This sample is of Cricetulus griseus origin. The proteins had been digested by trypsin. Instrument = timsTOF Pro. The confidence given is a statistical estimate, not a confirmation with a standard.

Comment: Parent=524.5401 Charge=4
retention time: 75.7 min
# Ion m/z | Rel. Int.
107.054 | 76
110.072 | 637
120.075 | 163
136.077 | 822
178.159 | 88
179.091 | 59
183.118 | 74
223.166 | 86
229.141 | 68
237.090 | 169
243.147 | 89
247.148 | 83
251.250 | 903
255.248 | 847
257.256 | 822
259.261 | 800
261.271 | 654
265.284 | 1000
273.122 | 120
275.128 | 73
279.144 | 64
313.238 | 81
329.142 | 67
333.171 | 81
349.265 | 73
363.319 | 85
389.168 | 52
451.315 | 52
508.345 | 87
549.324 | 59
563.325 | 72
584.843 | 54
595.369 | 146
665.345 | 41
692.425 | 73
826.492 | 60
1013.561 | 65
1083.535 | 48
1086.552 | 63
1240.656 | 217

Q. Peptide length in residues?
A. 13 amino acid residues.

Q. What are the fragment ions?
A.
451.315 y1 +K[TMTpro]
508.345 y2 +G
595.369 y3 +S
692.425 y4 +P
826.492 b4
563.325 b7++ +LGE
1240.656 b8 +D
110.072 Imm-H
136.077 Imm-Y

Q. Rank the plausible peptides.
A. {"[TMTpro]-HRLDLGEDYPSGK[TMTpro]": 0.99}

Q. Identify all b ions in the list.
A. b4, b7 and b8.

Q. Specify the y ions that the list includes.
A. y1, y2, y3 and y4.